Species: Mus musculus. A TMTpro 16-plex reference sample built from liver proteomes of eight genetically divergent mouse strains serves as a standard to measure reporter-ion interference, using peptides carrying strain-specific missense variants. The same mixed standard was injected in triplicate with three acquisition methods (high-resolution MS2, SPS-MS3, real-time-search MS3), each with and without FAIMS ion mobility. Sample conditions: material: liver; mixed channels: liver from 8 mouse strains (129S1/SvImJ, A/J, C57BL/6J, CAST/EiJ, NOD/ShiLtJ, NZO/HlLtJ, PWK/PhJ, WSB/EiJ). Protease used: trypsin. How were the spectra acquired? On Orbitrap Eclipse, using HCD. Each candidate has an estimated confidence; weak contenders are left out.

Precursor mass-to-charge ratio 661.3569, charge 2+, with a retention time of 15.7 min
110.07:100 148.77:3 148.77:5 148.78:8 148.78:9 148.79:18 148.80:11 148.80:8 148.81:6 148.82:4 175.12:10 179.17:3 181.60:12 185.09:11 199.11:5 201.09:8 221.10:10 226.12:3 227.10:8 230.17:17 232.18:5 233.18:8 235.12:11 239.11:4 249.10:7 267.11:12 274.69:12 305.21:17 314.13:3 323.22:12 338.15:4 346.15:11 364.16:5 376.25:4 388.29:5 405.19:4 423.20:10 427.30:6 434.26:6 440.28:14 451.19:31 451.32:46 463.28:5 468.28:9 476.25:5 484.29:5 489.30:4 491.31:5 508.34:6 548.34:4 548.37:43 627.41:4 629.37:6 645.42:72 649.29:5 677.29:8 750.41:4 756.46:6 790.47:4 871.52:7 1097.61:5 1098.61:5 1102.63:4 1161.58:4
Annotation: y1 +K(tmtpro) 451.32, y2 +P 548.37, y3 +P 645.42, y5 +PE 871.52, b2 +(ac)-AA 185.09, b3 +E 314.13, b4 +H 451.19, b6 +PE 677.29, y3-18 627.41, y4-18 756.46, a4 423.20, a6 649.29, internal PE-28 199.11, internal AE 201.09, internal PE 227.10, internal HP 235.12, internal EH-28 239.11, internal EH-18 249.10, internal EH 267.11, internal AEH 338.15, internal EHP-18 346.15, internal EHP 364.16, immonium H 110.07, cleaved tag 305.21
Likeliest peptide: (ac)-AAEHPEPPK(tmtpro)
How sure: 0.99
Mods: acetylation on the N-terminus and a TMTpro tag on K9
Formula: C53[13C]7H93N13[15N]2O18
Monoisotopic mass: 1320.6999 Da
Precursor mass error: -0.5 ppm
Share of listed intensity explained: 61%
From protein: Splicing factor 3B subunit 2 (Sf3b2, Q3UJB0)
Taxon: Mus musculus
Neutral mass: 1320.699 Da
Order taken from the database: A1-A2, P5-E6